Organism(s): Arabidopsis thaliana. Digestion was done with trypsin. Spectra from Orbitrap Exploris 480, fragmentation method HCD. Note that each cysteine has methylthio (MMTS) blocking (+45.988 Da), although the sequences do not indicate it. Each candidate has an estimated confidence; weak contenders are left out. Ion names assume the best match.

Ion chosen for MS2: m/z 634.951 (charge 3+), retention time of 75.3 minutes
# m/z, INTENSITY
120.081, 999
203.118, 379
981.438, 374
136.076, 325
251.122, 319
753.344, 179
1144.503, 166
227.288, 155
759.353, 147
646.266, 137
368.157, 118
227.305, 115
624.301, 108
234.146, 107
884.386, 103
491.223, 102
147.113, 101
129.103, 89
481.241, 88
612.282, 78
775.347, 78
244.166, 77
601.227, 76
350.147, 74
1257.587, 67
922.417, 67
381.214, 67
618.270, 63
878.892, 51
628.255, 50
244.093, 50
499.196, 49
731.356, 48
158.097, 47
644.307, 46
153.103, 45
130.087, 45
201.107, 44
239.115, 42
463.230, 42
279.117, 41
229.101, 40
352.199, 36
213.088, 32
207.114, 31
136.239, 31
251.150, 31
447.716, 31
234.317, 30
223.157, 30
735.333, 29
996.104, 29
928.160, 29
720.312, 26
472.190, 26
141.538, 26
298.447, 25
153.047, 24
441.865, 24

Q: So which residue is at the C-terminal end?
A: It is lysine (K).

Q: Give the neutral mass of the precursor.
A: Neutral mass = 3 × (m/z − 1.00728) = 1901.831 Da.

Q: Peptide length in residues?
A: It contains 15 residues.

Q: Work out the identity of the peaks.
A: {"147.113": "y1+ +K", "234.146": "y2+ +S", "381.214": "y3+ +F", "624.301": "y5+ +NE", "753.344": "y6+ +E", "884.386": "y7+ +M", "981.438": "y8+ +P", "491.223": "y8++", "1144.503": "y9+ +Y", "1257.587": "y10+ +I", "279.117": "b2+ +FM", "646.266": "b5+ +ETH", "759.353": "b6+ +I", "922.417": "b7+ +Y", "129.103": "y1-H2O+", "130.087": "y1-NH3+", "735.333": "y6-H2O+", "628.255": "b5-H2O+", "251.122": "a2+", "618.270": "a5+", "731.356": "a6+", "201.107": "internal PM-CO", "223.157": "internal HI-CO", "229.101": "internal PM", "239.115": "internal TH", "244.093": "internal EN", "251.150": "internal HI", "350.147": "internal ETH-H2O", "352.199": "internal THI", "368.157": "internal ETH", "472.190": "internal PMEN", "481.241": "internal ETHI", "499.196": "internal METH", "601.227": "internal PMENE", "120.081": "imm. F", "136.076": "imm. Y"}

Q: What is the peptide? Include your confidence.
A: FMETHIYPMENEFSK, 99%

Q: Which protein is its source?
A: Probable acyl-CoA dehydrogenase IBR3 (IBR3, Q8RWZ3), residues 416 to 430; number of other genes with the same peptide: 2.